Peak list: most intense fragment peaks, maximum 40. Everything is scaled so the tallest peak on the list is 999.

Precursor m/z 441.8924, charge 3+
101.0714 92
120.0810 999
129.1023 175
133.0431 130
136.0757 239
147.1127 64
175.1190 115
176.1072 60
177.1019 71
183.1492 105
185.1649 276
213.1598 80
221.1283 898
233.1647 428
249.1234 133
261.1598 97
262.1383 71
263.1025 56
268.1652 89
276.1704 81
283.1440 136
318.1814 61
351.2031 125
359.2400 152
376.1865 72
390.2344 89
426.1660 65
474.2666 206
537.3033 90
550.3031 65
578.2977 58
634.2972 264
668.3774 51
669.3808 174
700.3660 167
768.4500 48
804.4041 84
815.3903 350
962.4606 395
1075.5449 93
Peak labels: 147.1127: y1 +K; 262.1383: y2 +D; 390.2344: y3 +K; 537.3033: y4 +F; 700.3660: y5 +Y; 815.3903: y6 +D; 962.4606: y7 +F; 1075.5449: y8 +L; 249.1234: b2 +TF; 129.1023: y1-H2O; 221.1283: a2; 233.1647: FL-CO internal; 261.1598: FL internal; 263.1025: FD internal; 276.1704: FK internal; 376.1865: LFD internal; 426.1660: FDY internal; 120.0810: imm(F); 136.0757: imm(Y)
Rank 1: TFLFDYFKDK
Probability correct: 0.99
Modified residues: none
Precursor error: +0.5 ppm
Bond coverage: 8 of 9
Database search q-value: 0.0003
Neutral mass: 1322.655 Da

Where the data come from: The sample analysed here came from Nematostella vectensis. The protease here was trypsin. The instrument in this experiment was Q Exactive. Fragments with a clear isotope pattern were recalculated as singly charged ions.